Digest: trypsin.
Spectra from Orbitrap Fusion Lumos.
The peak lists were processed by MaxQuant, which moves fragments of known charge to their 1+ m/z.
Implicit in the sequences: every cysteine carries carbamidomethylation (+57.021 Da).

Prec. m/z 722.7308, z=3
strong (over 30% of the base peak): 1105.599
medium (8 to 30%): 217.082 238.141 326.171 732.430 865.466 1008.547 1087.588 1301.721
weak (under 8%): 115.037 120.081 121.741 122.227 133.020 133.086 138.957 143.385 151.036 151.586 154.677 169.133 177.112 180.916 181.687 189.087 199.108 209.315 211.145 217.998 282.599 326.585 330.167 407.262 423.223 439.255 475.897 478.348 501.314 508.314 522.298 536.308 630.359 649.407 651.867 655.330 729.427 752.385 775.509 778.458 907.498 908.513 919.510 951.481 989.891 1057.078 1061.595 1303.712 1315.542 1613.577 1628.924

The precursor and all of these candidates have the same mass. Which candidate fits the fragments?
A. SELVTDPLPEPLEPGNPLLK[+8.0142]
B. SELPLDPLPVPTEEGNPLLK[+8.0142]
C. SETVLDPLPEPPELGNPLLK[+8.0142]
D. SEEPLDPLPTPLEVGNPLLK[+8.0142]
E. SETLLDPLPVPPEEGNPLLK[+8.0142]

B (SELPLDPLPVPTEEGNPLLK[+8.0142]). For the b and y ions, the match counts are 4 for A, 13 for B, 3 for C, 3 for D and 5 for E.

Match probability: 0.99
Interpreted peaks:
1105.599 → y10
217.082 → b2
1301.721 → y12
865.466 → b8
326.171 → int. PLD
1008.547 → y9
1087.588 → y10-H2O
1061.595 → b10
907.498 → y8
536.308 → int. PLDPL
478.348 → y4
330.167 → b3
407.262 → int. PLPV
189.087 → a2
199.108 → int. PT
752.385 → b7
211.145 → int. LP
522.298 → b5-H2O
655.330 → b6
649.407 → y6
439.255 → int. LPLD
778.458 → y7
423.223 → int. PLDP